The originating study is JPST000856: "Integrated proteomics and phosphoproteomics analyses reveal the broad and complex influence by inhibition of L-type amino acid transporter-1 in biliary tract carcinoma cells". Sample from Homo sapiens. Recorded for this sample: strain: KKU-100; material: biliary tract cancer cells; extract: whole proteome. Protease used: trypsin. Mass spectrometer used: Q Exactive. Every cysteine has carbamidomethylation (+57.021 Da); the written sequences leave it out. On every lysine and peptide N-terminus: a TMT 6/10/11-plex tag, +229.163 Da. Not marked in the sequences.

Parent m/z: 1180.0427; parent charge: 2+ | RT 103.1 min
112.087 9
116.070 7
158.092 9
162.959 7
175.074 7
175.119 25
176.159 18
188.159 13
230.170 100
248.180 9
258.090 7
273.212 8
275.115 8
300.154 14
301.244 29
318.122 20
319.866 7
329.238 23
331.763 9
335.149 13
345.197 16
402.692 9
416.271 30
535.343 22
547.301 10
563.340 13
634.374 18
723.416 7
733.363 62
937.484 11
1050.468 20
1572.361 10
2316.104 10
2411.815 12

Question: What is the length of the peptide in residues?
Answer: Number of residues: 19.

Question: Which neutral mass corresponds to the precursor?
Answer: 2358.071 Da, calculated as (m/z − 1.00728) × 2.

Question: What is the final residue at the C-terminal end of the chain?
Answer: Arginine, R.

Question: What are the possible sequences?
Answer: {"VSFASTDEQDAMDGELVCR": "confident"}

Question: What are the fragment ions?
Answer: 112.087 immonium R-NH3; 158.092 y1-NH3; 175.119 y1; 230.170 intact tag; 300.154 int. GEL; 301.244 a1; 318.122 y2-NH3; 329.238 b1; 335.149 y2; 416.271 b2; 535.343 a3; 547.301 y4; 563.340 b3; 634.374 b4; 733.363 y6; 937.484 b7; 1050.468 y9

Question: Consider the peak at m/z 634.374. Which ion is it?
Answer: m/z 634.374 corresponds to b4, i.e. the first 4 residues (VSFA), charge 1+.

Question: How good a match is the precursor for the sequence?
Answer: Since the calculated m/z is 1180.0408, the error works out to +1.6 ppm.

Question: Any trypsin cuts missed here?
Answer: Zero.

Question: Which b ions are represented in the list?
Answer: b1, b2, b3, b4 and b7.